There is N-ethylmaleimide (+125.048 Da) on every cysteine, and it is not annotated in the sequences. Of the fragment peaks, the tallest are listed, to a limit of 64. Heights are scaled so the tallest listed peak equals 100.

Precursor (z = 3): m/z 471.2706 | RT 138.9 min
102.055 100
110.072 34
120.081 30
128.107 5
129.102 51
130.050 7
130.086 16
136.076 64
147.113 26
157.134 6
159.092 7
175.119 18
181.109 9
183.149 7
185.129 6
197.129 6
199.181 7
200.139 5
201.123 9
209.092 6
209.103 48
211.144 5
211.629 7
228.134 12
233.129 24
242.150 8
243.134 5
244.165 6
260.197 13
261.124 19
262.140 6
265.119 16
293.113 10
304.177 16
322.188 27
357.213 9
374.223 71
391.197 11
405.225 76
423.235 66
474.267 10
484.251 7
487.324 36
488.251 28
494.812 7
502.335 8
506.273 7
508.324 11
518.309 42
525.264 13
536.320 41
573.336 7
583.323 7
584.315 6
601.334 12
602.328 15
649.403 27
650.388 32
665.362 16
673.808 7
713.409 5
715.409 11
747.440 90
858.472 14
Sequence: HAITIEPYLNIK [high]
Theoretical neutral mass: 1410.7871 Da; Precursor mass error: +2.0 ppm; Share of listed intensity explained: 78%; Bonds covered: 9 of 11; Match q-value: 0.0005
Assigned peaks: 147.113 [y1 +K] | 260.197 [y2 +I] | 487.324 [y4 +LN] | 244.165 [y4²⁺] | 650.388 [y5 +Y] | 747.440 [y6 +P] | 374.223 [y6²⁺] | 209.103 [b2 +HA] | 322.188 [b3 +I] | 423.235 [b4 +T] | 536.320 [b5 +I] | 665.362 [b6 +E] | 129.102 [y1-H2O] | 130.086 [y1-NH3] | 357.213 [y3-NH3] | 858.472 [y7-H2O] | 304.177 [b3-H2O] | 405.225 [b4-H2O] | 518.309 [b5-H2O] | 181.109 [a2] | 508.324 [a5] | 157.134 [int. AI-CO] | 185.129 [int. AI] | 200.139 [int. LN-CO] | 228.134 [int. LN] | 233.129 [int. PY-CO] | 243.134 [int. IE] | 261.124 [int. PY] | 391.197 [int. YLN] | 488.251 [int. PYLN] | 601.334 [int. PYLNI] | 102.055 [imm. E] | 110.072 [imm. H] | 136.076 [imm. Y]

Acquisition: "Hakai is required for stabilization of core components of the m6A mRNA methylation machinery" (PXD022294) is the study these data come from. Source species: Drosophila melanogaster. Sample conditions: strain: S2R+; material: cells; genotype: control knockdown (lacZ dsRNA). Proteins were proteolysed with trypsin. MS2 spectra: HCD, acquired on Q Exactive Plus.